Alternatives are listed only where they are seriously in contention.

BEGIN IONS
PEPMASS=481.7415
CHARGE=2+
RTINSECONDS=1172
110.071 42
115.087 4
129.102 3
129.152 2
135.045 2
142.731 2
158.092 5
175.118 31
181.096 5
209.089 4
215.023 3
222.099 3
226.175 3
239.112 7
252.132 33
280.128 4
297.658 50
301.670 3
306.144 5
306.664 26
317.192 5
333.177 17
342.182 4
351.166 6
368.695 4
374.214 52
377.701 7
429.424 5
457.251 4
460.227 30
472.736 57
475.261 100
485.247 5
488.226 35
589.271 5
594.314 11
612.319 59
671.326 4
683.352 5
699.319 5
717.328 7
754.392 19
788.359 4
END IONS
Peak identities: 110.071 = immonium H | 158.092 = y1-NH3 | 175.118 = y1 | 181.096 = a2 | 209.089 = b2 | 239.112 = internal HT | 252.132 = a3 | 280.128 = b3 | 297.658 = y6-H2O++ | 306.664 = y6++ | 317.192 = y3 | 333.177 = y7-H2O++ | 342.182 = y7++ | 351.166 = b4 | 368.695 = y8-H2O++ | 374.214 = y4 | 377.701 = y8++ | 457.251 = y5-H2O | 460.227 = a5 | 472.736 = parent-H2O++ | 475.261 = y5 | 488.226 = b5 | 589.271 = b6 | 594.314 = y6-H2O | 612.319 = y6 | 683.352 = y7 | 699.319 = b8-H2O | 717.328 = b8 | 754.392 = y8 | 788.359 = b9
Proposed sequence: [Gln->pyro-Glu]-QPAAHTGAAR
Match confidence: 99%
Next best: none found
Mass error: -4.7 ppm | Explained intensity: 94% | Organism: Homo sapiens | Neutral mass: 961.468 Da | Residues the ladder does not order: Q1-P2

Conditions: Species of origin: Homo sapiens. Precursors were fragmented using HCD.